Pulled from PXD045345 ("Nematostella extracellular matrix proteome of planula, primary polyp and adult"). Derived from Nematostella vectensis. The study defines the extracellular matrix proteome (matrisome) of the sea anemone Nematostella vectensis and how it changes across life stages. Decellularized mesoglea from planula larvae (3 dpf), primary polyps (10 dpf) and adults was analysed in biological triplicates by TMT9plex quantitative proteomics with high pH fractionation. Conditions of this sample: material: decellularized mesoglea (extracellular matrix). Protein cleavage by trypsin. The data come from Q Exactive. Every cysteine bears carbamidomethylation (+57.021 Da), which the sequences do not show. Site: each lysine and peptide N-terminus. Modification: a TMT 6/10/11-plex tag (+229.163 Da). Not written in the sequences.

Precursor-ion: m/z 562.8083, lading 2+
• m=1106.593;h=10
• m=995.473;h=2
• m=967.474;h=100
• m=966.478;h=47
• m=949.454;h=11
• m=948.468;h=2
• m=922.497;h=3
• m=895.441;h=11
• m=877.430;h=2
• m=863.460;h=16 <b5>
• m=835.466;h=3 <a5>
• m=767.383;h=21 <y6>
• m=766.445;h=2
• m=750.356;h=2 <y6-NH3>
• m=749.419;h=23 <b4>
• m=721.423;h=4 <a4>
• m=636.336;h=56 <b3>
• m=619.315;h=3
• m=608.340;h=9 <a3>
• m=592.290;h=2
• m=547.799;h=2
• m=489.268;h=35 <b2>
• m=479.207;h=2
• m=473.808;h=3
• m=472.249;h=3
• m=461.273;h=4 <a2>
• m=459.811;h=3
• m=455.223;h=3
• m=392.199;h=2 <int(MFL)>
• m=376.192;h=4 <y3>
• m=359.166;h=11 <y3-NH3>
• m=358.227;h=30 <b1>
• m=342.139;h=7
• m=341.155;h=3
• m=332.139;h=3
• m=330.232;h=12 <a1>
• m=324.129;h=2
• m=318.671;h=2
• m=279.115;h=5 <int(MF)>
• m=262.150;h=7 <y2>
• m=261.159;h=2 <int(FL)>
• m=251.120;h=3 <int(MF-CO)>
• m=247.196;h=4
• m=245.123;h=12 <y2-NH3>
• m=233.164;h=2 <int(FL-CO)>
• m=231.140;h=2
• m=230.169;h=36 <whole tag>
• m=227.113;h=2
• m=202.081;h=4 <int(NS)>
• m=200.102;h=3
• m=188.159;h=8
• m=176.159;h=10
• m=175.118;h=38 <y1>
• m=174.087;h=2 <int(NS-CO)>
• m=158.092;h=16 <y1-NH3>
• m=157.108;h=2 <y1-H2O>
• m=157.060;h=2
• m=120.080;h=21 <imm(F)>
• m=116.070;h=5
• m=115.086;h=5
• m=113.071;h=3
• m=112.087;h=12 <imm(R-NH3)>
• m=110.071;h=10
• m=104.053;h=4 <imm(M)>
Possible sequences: {"QMFLNSR": "99%"}
Elemental formula: C46[13C]4H82N13[15N]O13S; Share of listed intensity explained: 59%; Backbone bonds with an ion: 6 of 6; Measured neutral mass: 1123.602 Da